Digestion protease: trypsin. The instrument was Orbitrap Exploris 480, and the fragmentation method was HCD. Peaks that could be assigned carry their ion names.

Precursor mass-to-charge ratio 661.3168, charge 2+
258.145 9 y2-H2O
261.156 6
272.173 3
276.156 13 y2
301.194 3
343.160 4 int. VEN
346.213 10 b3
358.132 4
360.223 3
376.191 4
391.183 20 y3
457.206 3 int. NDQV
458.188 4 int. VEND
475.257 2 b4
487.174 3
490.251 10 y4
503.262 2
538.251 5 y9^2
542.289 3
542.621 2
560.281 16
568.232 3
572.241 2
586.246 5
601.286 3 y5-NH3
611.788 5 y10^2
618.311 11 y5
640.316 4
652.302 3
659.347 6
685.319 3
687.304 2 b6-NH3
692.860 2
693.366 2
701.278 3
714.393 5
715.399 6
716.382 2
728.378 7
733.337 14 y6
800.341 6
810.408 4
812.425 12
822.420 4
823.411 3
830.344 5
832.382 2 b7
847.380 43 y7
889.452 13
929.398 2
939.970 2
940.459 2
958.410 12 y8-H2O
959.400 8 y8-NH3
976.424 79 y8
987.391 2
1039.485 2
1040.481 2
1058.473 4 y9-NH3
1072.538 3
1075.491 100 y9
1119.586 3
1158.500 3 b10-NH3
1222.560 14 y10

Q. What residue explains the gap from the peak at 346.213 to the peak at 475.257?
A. Peak-to-peak difference 129.044; matches glutamate (E), residue mass 129.043.

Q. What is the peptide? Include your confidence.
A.
1. VFVENDQVDEK, probability 99%

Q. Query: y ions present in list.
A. y2, y3, y4, y5, y6, y7, y8, y9 and y10.